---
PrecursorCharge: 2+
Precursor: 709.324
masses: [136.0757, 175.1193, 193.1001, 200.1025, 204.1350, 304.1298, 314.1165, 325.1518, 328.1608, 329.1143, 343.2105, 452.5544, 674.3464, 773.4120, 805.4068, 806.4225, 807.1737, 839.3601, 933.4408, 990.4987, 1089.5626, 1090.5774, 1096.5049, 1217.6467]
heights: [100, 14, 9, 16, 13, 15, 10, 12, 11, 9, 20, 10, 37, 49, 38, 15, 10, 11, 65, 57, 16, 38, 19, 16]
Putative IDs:
1. GTYYC(+57.02)VAENGVGK [90%]
Monoisotopic mass: 1416.6344 Da
Matched intensity: 51%
Bonds covered: 5 of 12
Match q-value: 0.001
Stretches of unproven order: G1-Y3, A7-V11, G12-K13
Assignments: 136.0757 imm Y, 204.1350 y2, 304.1298 b3-H2O, 328.1608 internal-NGVG, 674.3464 y7, 773.4120 y8, 933.4408 y9, 1096.5049 y10

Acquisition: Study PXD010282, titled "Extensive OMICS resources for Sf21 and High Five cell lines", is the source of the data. The study's record names Spodoptera frugiperda and Trichoplusia ni. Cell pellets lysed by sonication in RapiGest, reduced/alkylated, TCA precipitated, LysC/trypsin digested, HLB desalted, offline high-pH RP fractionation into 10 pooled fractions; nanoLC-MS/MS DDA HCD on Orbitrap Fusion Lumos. Conditions of this sample: strain: High Five; material: cells; extract: tryptic peptides, high pH reversed-phase prefractionated; method: MaxQuant Andromeda peak list, HCD FTMS. Digestion: trypsin. These are deconvoluted peaks, so an ion of higher charge, the precursor included, can appear at its 1+ m/z.